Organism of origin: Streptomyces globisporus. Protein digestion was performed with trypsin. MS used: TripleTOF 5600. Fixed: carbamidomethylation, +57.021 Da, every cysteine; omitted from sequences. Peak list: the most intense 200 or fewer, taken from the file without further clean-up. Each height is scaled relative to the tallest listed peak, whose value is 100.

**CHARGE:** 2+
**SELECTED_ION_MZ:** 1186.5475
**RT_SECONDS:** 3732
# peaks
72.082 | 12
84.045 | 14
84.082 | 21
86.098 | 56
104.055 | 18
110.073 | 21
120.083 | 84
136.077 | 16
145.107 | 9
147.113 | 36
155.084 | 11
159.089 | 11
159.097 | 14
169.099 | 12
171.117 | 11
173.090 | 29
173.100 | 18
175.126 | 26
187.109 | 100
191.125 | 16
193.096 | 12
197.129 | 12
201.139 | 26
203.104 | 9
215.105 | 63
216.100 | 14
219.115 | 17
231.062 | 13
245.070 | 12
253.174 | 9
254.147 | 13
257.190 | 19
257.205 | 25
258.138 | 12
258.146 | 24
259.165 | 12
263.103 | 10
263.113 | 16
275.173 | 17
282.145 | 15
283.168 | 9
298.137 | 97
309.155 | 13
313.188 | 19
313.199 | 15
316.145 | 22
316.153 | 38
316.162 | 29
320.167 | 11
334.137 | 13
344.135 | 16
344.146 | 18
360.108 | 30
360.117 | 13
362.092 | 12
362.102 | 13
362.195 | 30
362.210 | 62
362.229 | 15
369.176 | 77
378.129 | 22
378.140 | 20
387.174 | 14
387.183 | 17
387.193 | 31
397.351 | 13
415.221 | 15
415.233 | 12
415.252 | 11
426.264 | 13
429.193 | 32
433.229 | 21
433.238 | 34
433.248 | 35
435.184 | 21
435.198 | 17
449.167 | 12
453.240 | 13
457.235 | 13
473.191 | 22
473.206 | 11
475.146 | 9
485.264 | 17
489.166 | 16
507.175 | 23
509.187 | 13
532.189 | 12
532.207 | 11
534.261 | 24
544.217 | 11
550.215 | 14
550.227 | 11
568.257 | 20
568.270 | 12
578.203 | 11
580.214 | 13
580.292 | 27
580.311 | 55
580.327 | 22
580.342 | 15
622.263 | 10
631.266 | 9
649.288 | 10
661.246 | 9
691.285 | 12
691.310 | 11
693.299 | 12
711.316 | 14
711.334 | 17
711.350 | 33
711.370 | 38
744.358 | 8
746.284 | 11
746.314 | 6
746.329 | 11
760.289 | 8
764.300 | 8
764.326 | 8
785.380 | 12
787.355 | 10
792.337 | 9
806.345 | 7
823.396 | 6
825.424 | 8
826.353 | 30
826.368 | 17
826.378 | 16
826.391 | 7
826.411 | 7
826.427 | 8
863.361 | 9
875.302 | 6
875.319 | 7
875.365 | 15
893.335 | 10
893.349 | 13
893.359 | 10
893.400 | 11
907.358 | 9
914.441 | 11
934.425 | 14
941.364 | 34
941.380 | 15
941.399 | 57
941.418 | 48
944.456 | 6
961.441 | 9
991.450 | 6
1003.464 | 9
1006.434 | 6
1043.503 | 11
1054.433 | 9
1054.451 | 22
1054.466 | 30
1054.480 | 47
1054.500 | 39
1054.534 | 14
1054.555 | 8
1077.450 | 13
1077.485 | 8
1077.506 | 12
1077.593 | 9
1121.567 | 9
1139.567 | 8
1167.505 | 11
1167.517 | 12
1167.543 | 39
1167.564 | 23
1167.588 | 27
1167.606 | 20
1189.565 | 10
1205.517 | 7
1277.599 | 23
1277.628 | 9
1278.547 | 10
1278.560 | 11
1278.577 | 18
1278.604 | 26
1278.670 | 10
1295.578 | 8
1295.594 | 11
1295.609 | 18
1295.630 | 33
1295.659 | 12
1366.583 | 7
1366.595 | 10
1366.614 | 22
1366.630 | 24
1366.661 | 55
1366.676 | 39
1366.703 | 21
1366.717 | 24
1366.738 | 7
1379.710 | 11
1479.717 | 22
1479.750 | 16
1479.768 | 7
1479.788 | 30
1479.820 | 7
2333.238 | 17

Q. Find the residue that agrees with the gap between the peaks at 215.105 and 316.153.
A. The step is 101.048; threonine (T) has residue mass 101.048 and matches it.

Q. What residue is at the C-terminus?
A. Lysine, symbol K.

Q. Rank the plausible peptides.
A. DVTAFDDELAQLIDDMFASQK 99%

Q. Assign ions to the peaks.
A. y1 = 147.113, y2 = 275.173, y3 = 362.210, y4 = 433.238, y5 = 580.311, y6 = 711.350, y7 = 826.378, y8 = 941.399, y9 = 1054.480, y10 = 1167.564, y11 = 1295.630, y12 = 1366.661, y13 = 1479.750, b2 = 215.105, b3 = 316.153, b4 = 387.183, b5 = 534.261, b6 = 649.288, b7 = 764.300, b8 = 893.349, b9 = 1006.434, b10 = 1077.485, b11 = 1205.517, y2-NH3 = 258.146, y4-H2O = 415.233, y11-H2O = 1277.599, y11-NH3 = 1278.604, b3-H2O = 298.137, b4-H2O = 369.176, b6-H2O = 631.266, b7-H2O = 746.314, a2 = 187.109, int SQ = 216.100, int AF = 219.115, int DD = 231.062, int FD = 263.103, int LAQ = 313.188, int IDD = 344.146, int DDM = 362.102, int FDD = 378.129, int AFDD = 449.167, int DDEL = 473.191, int FDDE = 507.175, imm(V) = 72.082, imm(E-H2O) = 84.045, imm(K-NH3) = 84.082, imm(L/I) = 86.098, imm(M) = 104.055, imm(F) = 120.083

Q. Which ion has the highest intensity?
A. The ion a2 gives the peak at m/z 187.109; it corresponds to the first 2 residues (DV), charge 1+, minus CO.